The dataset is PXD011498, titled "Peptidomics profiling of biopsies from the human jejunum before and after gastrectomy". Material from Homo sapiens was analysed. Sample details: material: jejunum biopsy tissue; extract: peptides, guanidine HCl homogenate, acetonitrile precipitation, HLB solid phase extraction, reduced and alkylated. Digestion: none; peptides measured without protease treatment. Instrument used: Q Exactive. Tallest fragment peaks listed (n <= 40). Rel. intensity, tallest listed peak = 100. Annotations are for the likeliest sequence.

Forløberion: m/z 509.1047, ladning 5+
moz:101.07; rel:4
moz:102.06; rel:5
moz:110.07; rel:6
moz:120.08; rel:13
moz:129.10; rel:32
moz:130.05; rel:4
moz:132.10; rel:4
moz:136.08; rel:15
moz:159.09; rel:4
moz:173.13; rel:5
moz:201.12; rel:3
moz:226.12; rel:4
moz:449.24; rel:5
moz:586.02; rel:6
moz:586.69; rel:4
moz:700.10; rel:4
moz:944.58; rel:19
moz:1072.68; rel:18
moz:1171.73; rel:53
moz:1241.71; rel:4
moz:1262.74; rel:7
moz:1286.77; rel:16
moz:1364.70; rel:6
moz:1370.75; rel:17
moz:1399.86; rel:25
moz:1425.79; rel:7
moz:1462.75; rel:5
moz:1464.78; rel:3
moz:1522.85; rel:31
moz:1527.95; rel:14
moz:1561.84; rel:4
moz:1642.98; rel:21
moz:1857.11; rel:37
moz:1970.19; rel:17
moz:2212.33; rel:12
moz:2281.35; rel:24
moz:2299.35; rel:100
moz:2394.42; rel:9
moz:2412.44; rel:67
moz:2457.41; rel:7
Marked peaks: 102.06 [a1]; 130.05 [b1]; 173.13 [int(LS-CO)]; 201.12 [int(LS)]; 586.02 [y15^3]; 700.10 [y18^3]; 944.58 [y8]; 1072.68 [y9]; 1171.73 [y10]; 1286.77 [y11]; 1370.75 [b12]; 1399.86 [y12]; 1527.95 [y13]; 1642.98 [y14]; 1857.11 [y16]; 1970.19 [y17]; 2212.33 [y19]; 2281.35 [y20-H2O]; 2299.35 [y20]; 2394.42 [y21-H2O]; 2412.44 [y21]
Ranking:
1) (ac)-SLSNKLTLDKLDVKGKRVVMRV (high, 99%)
Chemical formula: C111H201N33O32S | Error: +1.4 ppm | Bonds covered: 14 of 21 | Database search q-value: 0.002 | Protein: Phosphoglycerate kinase 1 (PGK1, P00558) | Organism: Homo sapiens